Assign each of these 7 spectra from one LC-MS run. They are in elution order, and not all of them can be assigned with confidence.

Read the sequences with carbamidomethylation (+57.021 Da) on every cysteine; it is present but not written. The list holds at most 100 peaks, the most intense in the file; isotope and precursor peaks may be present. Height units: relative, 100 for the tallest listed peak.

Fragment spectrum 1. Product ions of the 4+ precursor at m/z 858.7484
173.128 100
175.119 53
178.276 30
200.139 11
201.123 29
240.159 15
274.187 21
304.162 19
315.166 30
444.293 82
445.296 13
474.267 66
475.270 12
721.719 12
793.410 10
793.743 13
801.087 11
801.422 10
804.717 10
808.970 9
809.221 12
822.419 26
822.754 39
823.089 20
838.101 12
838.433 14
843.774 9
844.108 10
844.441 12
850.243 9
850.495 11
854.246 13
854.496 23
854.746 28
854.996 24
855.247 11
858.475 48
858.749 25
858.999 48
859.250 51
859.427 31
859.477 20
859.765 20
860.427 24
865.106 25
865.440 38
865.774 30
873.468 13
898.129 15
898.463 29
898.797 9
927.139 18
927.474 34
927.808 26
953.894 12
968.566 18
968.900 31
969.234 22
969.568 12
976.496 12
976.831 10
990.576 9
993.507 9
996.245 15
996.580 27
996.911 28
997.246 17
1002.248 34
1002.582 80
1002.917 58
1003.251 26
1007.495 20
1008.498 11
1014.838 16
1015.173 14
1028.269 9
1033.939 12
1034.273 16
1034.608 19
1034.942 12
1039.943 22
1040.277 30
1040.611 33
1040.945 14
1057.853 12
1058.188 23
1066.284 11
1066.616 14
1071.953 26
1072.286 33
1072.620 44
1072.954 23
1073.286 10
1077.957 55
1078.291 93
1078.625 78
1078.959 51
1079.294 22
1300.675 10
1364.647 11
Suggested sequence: no confident match

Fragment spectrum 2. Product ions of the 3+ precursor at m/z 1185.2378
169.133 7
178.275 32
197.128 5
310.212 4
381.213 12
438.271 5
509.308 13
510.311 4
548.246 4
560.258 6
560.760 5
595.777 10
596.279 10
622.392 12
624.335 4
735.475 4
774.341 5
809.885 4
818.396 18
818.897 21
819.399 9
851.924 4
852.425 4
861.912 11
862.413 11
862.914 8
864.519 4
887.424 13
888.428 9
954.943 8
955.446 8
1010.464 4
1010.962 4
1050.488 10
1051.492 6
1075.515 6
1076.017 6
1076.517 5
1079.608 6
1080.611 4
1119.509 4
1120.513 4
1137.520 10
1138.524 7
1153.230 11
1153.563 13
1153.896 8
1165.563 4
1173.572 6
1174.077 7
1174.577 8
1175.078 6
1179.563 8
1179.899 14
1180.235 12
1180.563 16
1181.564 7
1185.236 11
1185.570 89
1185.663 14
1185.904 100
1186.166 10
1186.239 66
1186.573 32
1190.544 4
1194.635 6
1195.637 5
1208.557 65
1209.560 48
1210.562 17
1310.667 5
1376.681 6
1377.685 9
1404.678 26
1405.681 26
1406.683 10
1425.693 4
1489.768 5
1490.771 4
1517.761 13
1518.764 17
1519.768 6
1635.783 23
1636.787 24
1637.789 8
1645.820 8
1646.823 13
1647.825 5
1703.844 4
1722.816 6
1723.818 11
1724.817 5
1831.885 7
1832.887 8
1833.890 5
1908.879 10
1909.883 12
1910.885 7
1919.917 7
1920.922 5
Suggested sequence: [Acetyl]-SFDRPEIYSAPVLQGESPNDDDNTEIIKSFK
ID confidence: 0.99
Formula: C156H237N39O56
Calculated mass: 3552.6896 Da
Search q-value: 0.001
From protein: Minichromosome maintenance protein 5 (MCM5, P29496)
Residues: 2-32
Peak labels: 169.13 -> int PV-CO | 197.13 -> int PV | 310.21 -> int PVL | 381.21 -> y(3) | 438.27 -> int PVLQ | 509.31 -> y(4) | 510.31 -> y(4) iso1 | 548.25 -> b(4) | 560.26 -> b(9)-H2O^2+ | 560.76 -> b(9)-H2O^2+ iso1 | 595.78 -> b(10)-H2O^2+ | 596.28 -> b(10)-H2O^2+ iso1 | 622.39 -> y(5) | 624.34 -> int PVLQGE | 735.48 -> y(6) | 774.34 -> b(6) | 809.89 -> y(14)-NH3^2+ | 818.40 -> y(14)^2+ | 818.90 -> y(14)^2+ iso1 | 819.40 -> y(14)^2+ iso2 | 851.92 -> b(15)^2+ | 852.43 -> b(15)^2+ iso1 | 861.91 -> y(15)^2+ | 862.41 -> y(15)^2+ iso1 | 862.91 -> y(15)^2+ iso2 | 864.52 -> y(7) | 887.42 -> b(7) | 888.43 -> b(7) iso1 | 954.94 -> y(17)^2+ | 955.45 -> y(17)^2+ iso1 | 1010.46 -> y(18)-NH3^2+ | 1010.96 -> y(18)-NH3^2+ iso1 | 1050.49 -> b(8) | 1051.49 -> b(8) iso1 | 1075.52 -> y(19)^2+ | 1076.02 -> y(19)^2+ iso1 | 1076.52 -> y(19)^2+ iso2 | 1079.61 -> y(9) | 1080.61 -> y(9) iso1 | 1119.51 -> b(9)-H2O | 1120.51 -> b(9)-H2O iso1 | 1137.52 -> b(9) | 1138.52 -> b(9) iso1 | 1173.57 -> y(21)^2+ | 1174.08 -> y(21)^2+ iso1 | 1174.58 -> y(21)^2+ iso2 | 1175.08 -> y(21)^2+ iso3 | 1179.56 -> precursor-NH3^3+ | 1179.90 -> precursor-NH3^3+ iso1 | 1180.24 -> precursor-NH3^3+ iso2 | 1180.56 -> a(10) | 1181.56 -> a(10) iso1 | 1185.24 -> precursor^3+ | 1190.54 -> b(10)-H2O | 1194.64 -> y(10) | 1195.64 -> y(10) iso1 | 1208.56 -> b(10) | 1209.56 -> b(10) iso1 | 1210.56 -> b(10) iso2 | 1376.68 -> a(12) | 1377.69 -> a(12) iso1 | 1404.68 -> b(12) | 1405.68 -> b(12) iso1 | 1406.68 -> b(12) iso2 | 1489.77 -> a(13) | 1490.77 -> a(13) iso1 | 1517.76 -> b(13) | 1518.76 -> b(13) iso1 | 1519.77 -> b(13) iso2 | 1635.78 -> y(14) | 1636.79 -> y(14) iso1 | 1637.79 -> y(14) iso2 | 1645.82 -> b(14) | 1646.82 -> b(14) iso1 | 1647.83 -> b(14) iso2 | 1722.82 -> y(15) | 1723.82 -> y(15) iso1 | 1724.82 -> y(15) iso2 | 1831.89 -> b(16) | 1832.89 -> b(16) iso1 | 1833.89 -> b(16) iso2 | 1908.88 -> y(17) | 1909.88 -> y(17) iso1 | 1910.89 -> y(17) iso2

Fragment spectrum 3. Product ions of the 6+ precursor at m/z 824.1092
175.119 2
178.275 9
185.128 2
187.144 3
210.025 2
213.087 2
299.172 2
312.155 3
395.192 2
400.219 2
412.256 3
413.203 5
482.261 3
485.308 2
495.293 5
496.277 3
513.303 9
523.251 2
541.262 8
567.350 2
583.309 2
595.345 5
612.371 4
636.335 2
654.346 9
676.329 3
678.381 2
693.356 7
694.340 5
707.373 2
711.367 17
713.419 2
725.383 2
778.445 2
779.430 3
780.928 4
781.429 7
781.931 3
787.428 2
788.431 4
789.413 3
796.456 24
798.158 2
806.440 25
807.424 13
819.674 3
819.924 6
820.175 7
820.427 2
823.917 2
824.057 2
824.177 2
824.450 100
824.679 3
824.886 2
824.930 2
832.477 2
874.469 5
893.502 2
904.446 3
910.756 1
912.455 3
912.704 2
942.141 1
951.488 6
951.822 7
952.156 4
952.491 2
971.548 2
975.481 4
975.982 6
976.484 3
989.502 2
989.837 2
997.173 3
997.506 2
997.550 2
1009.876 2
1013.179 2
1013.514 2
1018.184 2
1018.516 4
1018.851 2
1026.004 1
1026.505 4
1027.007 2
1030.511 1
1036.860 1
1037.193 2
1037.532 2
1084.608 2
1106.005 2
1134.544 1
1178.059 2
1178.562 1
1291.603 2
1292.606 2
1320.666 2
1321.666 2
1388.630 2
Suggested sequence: not identified

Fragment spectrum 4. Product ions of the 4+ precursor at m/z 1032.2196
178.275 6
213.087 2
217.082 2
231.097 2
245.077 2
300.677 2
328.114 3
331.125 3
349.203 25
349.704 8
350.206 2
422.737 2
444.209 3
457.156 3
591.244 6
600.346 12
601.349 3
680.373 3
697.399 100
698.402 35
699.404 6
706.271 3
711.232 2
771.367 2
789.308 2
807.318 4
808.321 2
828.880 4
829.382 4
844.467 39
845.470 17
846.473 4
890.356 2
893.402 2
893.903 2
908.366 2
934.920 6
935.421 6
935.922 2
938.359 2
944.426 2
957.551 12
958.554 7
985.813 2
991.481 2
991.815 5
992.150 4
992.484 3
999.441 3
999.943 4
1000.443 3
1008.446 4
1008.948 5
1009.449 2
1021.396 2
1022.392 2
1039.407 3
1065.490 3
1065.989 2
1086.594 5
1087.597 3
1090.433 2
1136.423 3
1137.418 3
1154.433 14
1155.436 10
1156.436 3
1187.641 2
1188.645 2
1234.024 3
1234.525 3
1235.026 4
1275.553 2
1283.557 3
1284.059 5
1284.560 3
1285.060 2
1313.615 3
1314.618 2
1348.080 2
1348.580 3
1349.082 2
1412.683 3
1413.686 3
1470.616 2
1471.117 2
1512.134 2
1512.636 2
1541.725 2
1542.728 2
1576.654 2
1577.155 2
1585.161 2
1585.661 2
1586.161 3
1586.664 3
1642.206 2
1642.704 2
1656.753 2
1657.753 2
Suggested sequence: SENLM[Oxidation]DTTMDPPSSM[Oxidation]NDALREVVEDETELFPPNLTR
ID confidence: 0.99
Formula: C171H273N45O67S3
Calculated mass: 4124.8501 Da
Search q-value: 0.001
From protein: DNA replication licensing factor MCM7 (MCM7, P38132)
Residues: 163-198
Peak labels: 213.09 -> int DP | 217.08 -> b(2) | 231.10 -> int ET | 245.08 -> int ED | 300.68 -> y(5)^2+ | 331.13 -> b(3) | 349.20 -> y(6)^2+ | 349.70 -> y(6)^2+ iso1 | 350.21 -> y(6)^2+ iso2 | 422.74 -> y(7)^2+ | 444.21 -> b(4) | 591.24 -> b(5) | 600.35 -> y(5) | 601.35 -> y(5) iso1 | 680.37 -> y(6)-NH3 | 697.40 -> y(6) | 698.40 -> y(6) iso1 | 699.40 -> y(6) iso2 | 706.27 -> b(6) | 789.31 -> b(7)-H2O | 807.32 -> b(7) | 808.32 -> b(7) iso1 | 844.47 -> y(7) | 845.47 -> y(7) iso1 | 846.47 -> y(7) iso2 | 890.36 -> b(8)-H2O | 908.37 -> b(8) | 957.55 -> y(8) | 958.55 -> y(8) iso1 | 991.48 -> y(26)^3+ | 991.82 -> y(26)^3+ iso1 | 992.15 -> y(26)^3+ iso2 | 992.48 -> y(26)^3+ iso3 | 1021.40 -> b(9)-H2O | 1022.39 -> b(9)-H2O iso1 | 1039.41 -> b(9) | 1086.59 -> y(9) | 1087.60 -> y(9) iso1 | 1090.43 -> b(10)-CH4SO | 1136.42 -> b(10)-H2O | 1137.42 -> b(10)-H2O iso1 | 1154.43 -> b(10) | 1155.44 -> b(10) iso1 | 1156.44 -> b(10) iso2 | 1187.64 -> y(10) | 1188.65 -> y(10) iso1 | 1234.02 -> b(22)^2+ | 1234.53 -> b(22)^2+ iso1 | 1235.03 -> b(22)^2+ iso2 | 1283.56 -> b(23)^2+ | 1284.06 -> b(23)^2+ iso1 | 1284.56 -> b(23)^2+ iso2 | 1285.06 -> b(23)^2+ iso3 | 1348.08 -> b(24)^2+ | 1348.58 -> b(24)^2+ iso1 | 1349.08 -> b(24)^2+ iso2 | 1512.13 -> b(27)-NH3^2+ | 1512.64 -> b(27)-NH3^2+ iso1 | 1585.16 -> b(28)^2+ | 1585.66 -> b(28)^2+ iso1 | 1586.16 -> b(28)^2+ iso2 | 1586.66 -> b(28)^2+ iso3

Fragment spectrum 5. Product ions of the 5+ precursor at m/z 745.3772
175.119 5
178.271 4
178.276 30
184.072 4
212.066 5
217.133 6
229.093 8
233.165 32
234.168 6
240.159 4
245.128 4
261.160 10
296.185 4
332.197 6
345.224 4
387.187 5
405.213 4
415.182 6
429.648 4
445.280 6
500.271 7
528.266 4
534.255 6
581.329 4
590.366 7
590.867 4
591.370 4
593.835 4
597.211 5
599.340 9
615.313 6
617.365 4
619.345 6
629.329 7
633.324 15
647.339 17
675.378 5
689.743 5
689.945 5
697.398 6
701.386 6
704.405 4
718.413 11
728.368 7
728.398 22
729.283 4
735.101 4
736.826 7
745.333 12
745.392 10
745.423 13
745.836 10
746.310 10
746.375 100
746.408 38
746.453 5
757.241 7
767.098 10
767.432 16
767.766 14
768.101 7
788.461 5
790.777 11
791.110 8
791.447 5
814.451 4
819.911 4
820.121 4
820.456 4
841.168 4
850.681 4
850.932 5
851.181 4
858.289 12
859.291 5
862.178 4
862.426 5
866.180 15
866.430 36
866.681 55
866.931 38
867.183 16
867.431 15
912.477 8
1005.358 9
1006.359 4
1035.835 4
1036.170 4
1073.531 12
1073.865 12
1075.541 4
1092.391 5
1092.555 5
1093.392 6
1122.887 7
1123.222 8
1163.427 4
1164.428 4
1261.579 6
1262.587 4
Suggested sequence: no peptide assigned

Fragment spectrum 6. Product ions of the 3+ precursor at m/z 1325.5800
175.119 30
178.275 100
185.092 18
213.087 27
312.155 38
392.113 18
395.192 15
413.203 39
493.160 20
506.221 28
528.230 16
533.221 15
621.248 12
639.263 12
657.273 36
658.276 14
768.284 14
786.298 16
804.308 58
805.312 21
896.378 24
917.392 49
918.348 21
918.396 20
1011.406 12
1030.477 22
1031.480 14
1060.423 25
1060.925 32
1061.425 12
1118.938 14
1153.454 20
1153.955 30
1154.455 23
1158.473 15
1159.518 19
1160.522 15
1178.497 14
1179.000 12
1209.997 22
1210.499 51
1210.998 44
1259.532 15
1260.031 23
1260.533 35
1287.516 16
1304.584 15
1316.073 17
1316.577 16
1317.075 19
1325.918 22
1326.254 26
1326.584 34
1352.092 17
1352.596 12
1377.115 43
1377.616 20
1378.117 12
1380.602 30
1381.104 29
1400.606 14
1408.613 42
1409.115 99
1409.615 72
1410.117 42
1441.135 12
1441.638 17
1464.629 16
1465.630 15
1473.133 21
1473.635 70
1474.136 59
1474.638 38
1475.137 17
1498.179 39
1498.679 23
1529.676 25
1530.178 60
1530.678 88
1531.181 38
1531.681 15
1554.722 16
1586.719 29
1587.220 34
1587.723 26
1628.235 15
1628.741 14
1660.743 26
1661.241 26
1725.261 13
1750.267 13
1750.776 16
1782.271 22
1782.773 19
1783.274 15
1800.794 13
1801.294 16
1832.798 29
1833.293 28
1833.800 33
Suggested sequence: DPVTDEM[Oxidation]ILEGGALVLADNGICCIDEFDKM[Oxidation]DESDR
ID confidence: 0.99
Formula: C163H260N42O65S4
Calculated mass: 3973.7214 Da
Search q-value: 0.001
From protein: DNA replication licensing factor MCM7 (MCM7, P38132)
Residues: 500-534
Peak labels: 175.12 -> y(1) | 185.09 -> a(2) | 213.09 -> b(2) | 312.16 -> b(3) | 392.11 -> int DEM[Oxidation] | 395.19 -> b(4)-H2O | 413.20 -> b(4) | 493.16 -> int TDEM[Oxidation] | 506.22 -> y(4) | 528.23 -> b(5) | 621.25 -> y(5) | 639.26 -> b(6)-H2O | 657.27 -> b(6) | 658.28 -> b(6) iso1 | 768.28 -> y(6) | 786.30 -> b(7)-H2O | 804.31 -> b(7) | 805.31 -> b(7) iso1 | 896.38 -> y(7) | 917.39 -> b(8) | 918.35 -> y(14)^2+ | 918.40 -> b(8) iso1 | 1011.41 -> y(8) | 1030.48 -> b(9) | 1031.48 -> b(9) iso1 | 1060.42 -> y(17)^2+ | 1060.93 -> y(17)^2+ iso1 | 1061.43 -> y(17)^2+ iso2 | 1153.45 -> y(19)^2+ | 1153.96 -> y(19)^2+ iso1 | 1154.46 -> y(19)^2+ iso2 | 1158.47 -> y(9) | 1159.52 -> b(10) | 1160.52 -> b(10) iso1 | 1210.00 -> y(20)^2+ | 1210.50 -> y(20)^2+ iso1 | 1211.00 -> y(20)^2+ iso2 | 1259.53 -> y(21)^2+ | 1260.03 -> y(21)^2+ iso1 | 1260.53 -> y(21)^2+ iso2 | 1287.52 -> y(10) | 1316.07 -> y(22)^2+ | 1316.58 -> y(22)^2+ iso1 | 1317.08 -> y(22)^2+ iso2 | 1408.61 -> y(25)^2+ | 1409.12 -> y(25)^2+ iso1 | 1409.62 -> y(25)^2+ iso2 | 1410.12 -> y(25)^2+ iso3 | 1441.14 -> y(26)-CH4SO^2+ | 1441.64 -> y(26)-CH4SO^2+ iso1 | 1464.63 -> y(26)-NH3^2+ | 1473.13 -> y(26)^2+ | 1473.64 -> y(26)^2+ iso1 | 1474.14 -> y(26)^2+ iso2 | 1474.64 -> y(26)^2+ iso3 | 1529.68 -> y(27)^2+ | 1530.18 -> y(27)^2+ iso1 | 1530.68 -> y(27)^2+ iso2 | 1531.18 -> y(27)^2+ iso3

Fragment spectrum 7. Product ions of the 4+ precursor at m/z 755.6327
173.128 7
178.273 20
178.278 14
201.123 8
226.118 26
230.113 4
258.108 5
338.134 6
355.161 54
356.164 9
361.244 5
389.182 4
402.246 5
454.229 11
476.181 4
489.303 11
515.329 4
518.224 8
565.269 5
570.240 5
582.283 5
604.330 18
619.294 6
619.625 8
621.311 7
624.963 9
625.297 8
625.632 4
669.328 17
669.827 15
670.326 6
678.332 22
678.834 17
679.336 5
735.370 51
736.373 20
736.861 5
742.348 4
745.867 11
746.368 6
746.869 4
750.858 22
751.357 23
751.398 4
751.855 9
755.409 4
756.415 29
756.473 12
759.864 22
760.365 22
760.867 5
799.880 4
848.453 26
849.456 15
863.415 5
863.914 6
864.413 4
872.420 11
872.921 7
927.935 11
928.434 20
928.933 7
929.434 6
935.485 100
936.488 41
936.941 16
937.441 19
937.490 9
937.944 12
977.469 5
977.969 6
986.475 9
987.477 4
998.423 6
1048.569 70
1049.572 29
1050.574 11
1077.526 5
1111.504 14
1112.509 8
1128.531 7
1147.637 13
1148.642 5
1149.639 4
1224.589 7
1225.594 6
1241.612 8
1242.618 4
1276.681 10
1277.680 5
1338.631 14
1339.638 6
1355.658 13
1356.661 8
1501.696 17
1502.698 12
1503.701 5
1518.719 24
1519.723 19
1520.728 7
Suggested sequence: QTEDLYHQLLNYPQEVISIMDQTIK
ID confidence: 0.99
Formula: C134H211N33O44S
Calculated mass: 3018.5008 Da
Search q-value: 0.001
From protein: DNA replication licensing factor MCM4 (MCM4, P30665)
Residues: 253-277
Peak labels: 173.13 -> int IS-CO | 201.12 -> int IS | 226.12 -> int PQ | 230.11 -> b(2) | 258.11 -> int QE | 355.16 -> int PQE | 356.16 -> int PQE iso1 | 361.24 -> y(3) | 389.18 -> int YPQ | 454.23 -> int PQEV | 476.18 -> int MDQT | 489.30 -> y(4) | 518.22 -> int YPQE | 570.24 -> b(5)-NH3 | 604.33 -> y(5) | 621.31 -> b(10)^2+ | 669.33 -> b(11)-H2O^2+ | 669.83 -> b(11)-H2O^2+ iso1 | 670.33 -> b(11)-H2O^2+ iso2 | 678.33 -> b(11)^2+ | 678.83 -> b(11)^2+ iso1 | 679.34 -> b(11)^2+ iso2 | 735.37 -> y(6) | 736.37 -> y(6) iso1 | 750.86 -> b(12)-H2O^2+ | 751.36 -> b(12)-NH3^2+ | 751.40 -> y(13)^2+ | 751.86 -> b(12)-NH3^2+ iso1 | 759.86 -> b(12)^2+ | 760.37 -> b(12)^2+ iso1 | 760.87 -> b(12)^2+ iso2 | 799.88 -> b(13)-NH3^2+ | 848.45 -> y(7) | 849.46 -> y(7) iso1 | 863.42 -> b(14)-H2O^2+ | 863.91 -> b(14)-NH3^2+ | 864.41 -> b(14)-NH3^2+ iso1 | 872.42 -> b(14)^2+ | 872.92 -> b(14)^2+ iso1 | 927.94 -> b(15)-H2O^2+ | 928.43 -> b(15)-NH3^2+ | 928.93 -> b(15)-NH3^2+ iso1 | 929.43 -> b(15)-NH3^2+ iso2 | 935.49 -> y(8) | 936.49 -> y(8) iso1 | 936.94 -> b(15)^2+ | 937.44 -> b(15)^2+ iso1 | 937.49 -> y(8) iso2 | 937.94 -> b(15)^2+ iso2 | 977.47 -> b(16)-H2O^2+ | 977.97 -> b(16)-H2O^2+ iso1 | 986.48 -> b(16)^2+ | 998.42 -> b(8)-NH3 | 1048.57 -> y(9) | 1049.57 -> y(9) iso1 | 1050.57 -> y(9) iso2 | 1077.53 -> b(18)-H2O^2+ | 1111.50 -> b(9)-NH3 | 1112.51 -> b(9)-NH3 iso1 | 1128.53 -> b(9) | 1147.64 -> y(10) | 1148.64 -> y(10) iso1 | 1149.64 -> y(10) iso2 | 1224.59 -> b(10)-NH3 | 1225.59 -> b(10)-NH3 iso1 | 1241.61 -> b(10) | 1242.62 -> b(10) iso1 | 1276.68 -> y(11) | 1277.68 -> y(11) iso1 | 1338.63 -> b(11)-NH3 | 1339.64 -> b(11)-NH3 iso1 | 1355.66 -> b(11) | 1356.66 -> b(11) iso1 | 1501.70 -> b(12)-NH3 | 1502.70 -> b(12)-NH3 iso1 | 1503.70 -> b(12)-NH3 iso2 | 1518.72 -> b(12) | 1519.72 -> b(12) iso1 | 1520.73 -> b(12) iso2

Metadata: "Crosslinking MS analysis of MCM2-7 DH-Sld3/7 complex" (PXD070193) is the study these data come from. Species sampled: Saccharomyces cerevisiae. Sample details: run type: fraction series; material: purified MCM2-7 double hexamer-Sld3/Sld7 protein complex; treatment: BS3 crosslinking; dose: 5 mM BS3; extract: tryptic peptides, size exclusion enriched crosslinked peptides; fraction: SEC fraction 6. The sample was digested using trypsin. The measurements were made on Orbitrap Fusion Lumos.